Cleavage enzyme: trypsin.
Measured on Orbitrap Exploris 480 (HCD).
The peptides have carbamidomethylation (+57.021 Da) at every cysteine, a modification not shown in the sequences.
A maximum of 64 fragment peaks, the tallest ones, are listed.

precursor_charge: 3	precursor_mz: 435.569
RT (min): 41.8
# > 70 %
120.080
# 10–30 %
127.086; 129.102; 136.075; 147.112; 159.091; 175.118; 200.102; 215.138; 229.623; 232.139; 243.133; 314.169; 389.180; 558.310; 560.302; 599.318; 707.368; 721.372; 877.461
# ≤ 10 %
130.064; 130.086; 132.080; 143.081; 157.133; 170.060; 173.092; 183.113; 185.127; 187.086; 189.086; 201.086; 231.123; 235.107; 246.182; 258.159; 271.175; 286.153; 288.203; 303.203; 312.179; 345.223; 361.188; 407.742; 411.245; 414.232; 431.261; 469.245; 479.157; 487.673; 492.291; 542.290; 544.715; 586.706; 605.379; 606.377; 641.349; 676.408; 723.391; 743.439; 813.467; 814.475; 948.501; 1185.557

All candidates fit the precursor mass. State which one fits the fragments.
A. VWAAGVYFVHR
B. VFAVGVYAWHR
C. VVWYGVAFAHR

A.

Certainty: secure, 99%
Peaks accounted for: 175.12 [y1+] | 312.18 [y2+] | 411.25 [y3+] | 558.31 [y4+] | 721.37 [y5+] | 361.19 [y5++] | 877.46 [y7+] | 948.50 [y8+] | 286.15 [b2+] | 258.16 [a2+] | 200.10 [int(AAG)] | 120.08 [imm(F)] | 136.08 [imm(Y)] | 159.09 [imm(W)]